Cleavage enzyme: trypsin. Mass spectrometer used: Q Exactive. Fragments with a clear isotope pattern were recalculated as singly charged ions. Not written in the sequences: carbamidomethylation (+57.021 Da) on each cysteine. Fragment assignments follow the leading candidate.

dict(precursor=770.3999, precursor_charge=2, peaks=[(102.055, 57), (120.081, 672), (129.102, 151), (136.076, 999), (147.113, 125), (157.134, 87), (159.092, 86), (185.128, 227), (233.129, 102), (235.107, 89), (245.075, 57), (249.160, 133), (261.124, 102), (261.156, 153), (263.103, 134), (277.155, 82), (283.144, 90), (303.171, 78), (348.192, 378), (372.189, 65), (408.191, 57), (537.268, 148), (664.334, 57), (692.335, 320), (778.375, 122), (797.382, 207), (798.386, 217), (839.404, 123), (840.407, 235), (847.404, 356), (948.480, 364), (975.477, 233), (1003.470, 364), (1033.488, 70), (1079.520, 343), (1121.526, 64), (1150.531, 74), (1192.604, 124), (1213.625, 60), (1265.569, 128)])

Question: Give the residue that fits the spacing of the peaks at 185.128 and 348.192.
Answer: Gap 163.064: tyrosine (Y), residue mass 163.063.

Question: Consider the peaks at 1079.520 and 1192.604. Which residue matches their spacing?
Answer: The difference is 113.084, which corresponds to leucine or isoleucine (L/I), residue mass 113.084.

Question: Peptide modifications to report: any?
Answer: No modifications to list.

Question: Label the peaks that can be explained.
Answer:
- 129.10: y1-H2O
- 136.08: Imm-Y
- 147.11: y1
- 157.13: a2
- 185.13: b2
- 348.19: b3
- 372.19: internal-GLNS
- 664.33: y6
- 778.38: y7
- 948.48: y9
- 1079.52: y10
- 1192.60: y11

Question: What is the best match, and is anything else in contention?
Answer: IAYLMGLNSADMLK (very strong)